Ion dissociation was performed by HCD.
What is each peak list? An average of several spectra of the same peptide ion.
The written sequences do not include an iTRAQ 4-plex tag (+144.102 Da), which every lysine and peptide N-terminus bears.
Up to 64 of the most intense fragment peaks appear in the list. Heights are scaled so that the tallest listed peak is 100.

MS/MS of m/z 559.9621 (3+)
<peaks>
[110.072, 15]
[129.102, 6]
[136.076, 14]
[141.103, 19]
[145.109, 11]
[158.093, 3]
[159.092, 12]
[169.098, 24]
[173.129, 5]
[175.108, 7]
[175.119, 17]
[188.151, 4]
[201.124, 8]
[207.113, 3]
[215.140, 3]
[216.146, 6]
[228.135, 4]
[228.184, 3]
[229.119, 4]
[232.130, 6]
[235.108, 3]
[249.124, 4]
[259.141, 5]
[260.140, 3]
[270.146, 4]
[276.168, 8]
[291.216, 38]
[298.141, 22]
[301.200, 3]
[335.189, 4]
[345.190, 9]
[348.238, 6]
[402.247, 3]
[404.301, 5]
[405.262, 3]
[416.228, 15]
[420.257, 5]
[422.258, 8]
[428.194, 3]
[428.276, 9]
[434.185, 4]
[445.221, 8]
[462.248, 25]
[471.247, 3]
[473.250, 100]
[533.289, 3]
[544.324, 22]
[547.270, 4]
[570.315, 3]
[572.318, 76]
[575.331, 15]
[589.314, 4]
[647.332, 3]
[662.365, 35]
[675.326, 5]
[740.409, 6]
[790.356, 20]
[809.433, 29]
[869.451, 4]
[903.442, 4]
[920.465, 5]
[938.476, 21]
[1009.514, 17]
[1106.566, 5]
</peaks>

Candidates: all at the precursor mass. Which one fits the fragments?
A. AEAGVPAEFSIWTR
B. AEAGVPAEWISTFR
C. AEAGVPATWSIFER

Option A, AEAGVPAEFSIWTR. How many b and y ions match? 16 for A, 12 for B and 10 for C.

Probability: 99%
Annotation:
  141.103 PA-CO internal
  145.109 cleaved tag
  158.093 y1-NH3
  159.092 imm. W
  169.098 PA internal
  173.129 SI-CO internal
  175.119 y1
  188.151 a1
  201.124 SI internal
  207.113 FS-CO internal
  216.146 b1
  228.135 AGV internal
  235.108 FS internal
  259.141 y2-NH3
  276.168 y2
  298.141 PAE internal
  345.190 b2
  416.228 b3
  445.221 y3-NH3
  462.248 y3
  473.250 b4
  544.324 a5
  572.318 b5
  575.331 y4
  662.365 y5
  740.409 b7
  809.433 y6
  869.451 b8
  920.465 y7-H2O
  938.476 y7
  1009.514 y8
  1106.566 y9